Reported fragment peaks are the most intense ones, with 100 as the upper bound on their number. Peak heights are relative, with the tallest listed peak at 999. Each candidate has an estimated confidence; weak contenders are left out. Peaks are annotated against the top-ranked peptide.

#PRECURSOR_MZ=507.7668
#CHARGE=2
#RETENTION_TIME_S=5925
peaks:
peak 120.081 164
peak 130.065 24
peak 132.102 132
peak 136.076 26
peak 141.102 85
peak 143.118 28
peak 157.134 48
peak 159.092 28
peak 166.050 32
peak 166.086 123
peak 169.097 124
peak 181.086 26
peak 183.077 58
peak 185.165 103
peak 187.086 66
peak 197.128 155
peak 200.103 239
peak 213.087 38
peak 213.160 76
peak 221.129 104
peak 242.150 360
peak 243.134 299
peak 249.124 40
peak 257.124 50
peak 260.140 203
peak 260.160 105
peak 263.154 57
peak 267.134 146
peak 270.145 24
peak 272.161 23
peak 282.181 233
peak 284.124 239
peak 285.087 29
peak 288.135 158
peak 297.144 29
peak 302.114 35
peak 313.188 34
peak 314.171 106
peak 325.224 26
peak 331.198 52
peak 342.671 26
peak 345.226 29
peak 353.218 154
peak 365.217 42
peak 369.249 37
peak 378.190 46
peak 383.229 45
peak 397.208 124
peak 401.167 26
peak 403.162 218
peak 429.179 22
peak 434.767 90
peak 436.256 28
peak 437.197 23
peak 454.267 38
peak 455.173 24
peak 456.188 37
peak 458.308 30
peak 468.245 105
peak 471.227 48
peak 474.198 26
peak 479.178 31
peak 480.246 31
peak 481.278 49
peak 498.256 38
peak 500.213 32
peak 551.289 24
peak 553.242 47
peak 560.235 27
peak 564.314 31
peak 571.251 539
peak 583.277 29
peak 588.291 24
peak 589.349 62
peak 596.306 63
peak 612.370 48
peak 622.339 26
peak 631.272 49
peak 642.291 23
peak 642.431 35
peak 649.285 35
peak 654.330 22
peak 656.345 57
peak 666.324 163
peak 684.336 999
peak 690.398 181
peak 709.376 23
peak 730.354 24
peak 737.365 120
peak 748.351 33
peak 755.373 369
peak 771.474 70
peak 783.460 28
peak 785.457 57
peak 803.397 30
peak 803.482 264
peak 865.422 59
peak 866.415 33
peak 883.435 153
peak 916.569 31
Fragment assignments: b6 (684.336) | b5 (571.251) | b7 (755.373) | y2-H2O (242.150) | y2-NH3 (243.134) | int AQ (200.103) | int DPA (284.124) | int PAL (282.181) | b3 (403.162) | a2 (260.140) | b6-H2O (666.324) | b2 (288.135) | int PALA (353.218) | b8 (883.435) | y1 (132.102) | int PA (169.097) | int DPAL (397.208) | b7-H2O (737.365) | y3-NH3 (314.171) | y2 (260.160) | int PA-CO (141.102) | b8-H2O (865.422) | a6 (656.345) | y3 (331.198) | int PALAQ (481.278) | y6 (612.370) | b5-H2O (553.242) | int DP (213.087) | int WD (302.114) | y3-H2O (313.188) | b4 (500.213) | imm W (159.092)
Assignment: TWDPALAQI (99%)
Modified residues: none
Theoretical neutral mass: 1013.5182 Da
Error: +0.8 ppm
Share of listed intensity explained: 62%
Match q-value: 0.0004
Protein match: Glioma pathogenesis-related protein 1 (GLIPR1, P48060)
Residues: 59-67
Protein's organism: Homo sapiens
Observed mass: 1013.519 Da

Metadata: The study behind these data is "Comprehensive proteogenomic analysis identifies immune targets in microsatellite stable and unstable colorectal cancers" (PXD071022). The origin of the sample is Homo sapiens. Sample details: material: primary tumor tissue (rectum); clinical group: rectum adenocarcinoma; extract: HLA class I peptides (W6/32 immunoprecipitation). The peptides under study were measured in the absence of a protease digestion step. Tandem mass spectra were obtained on Orbitrap Ascend.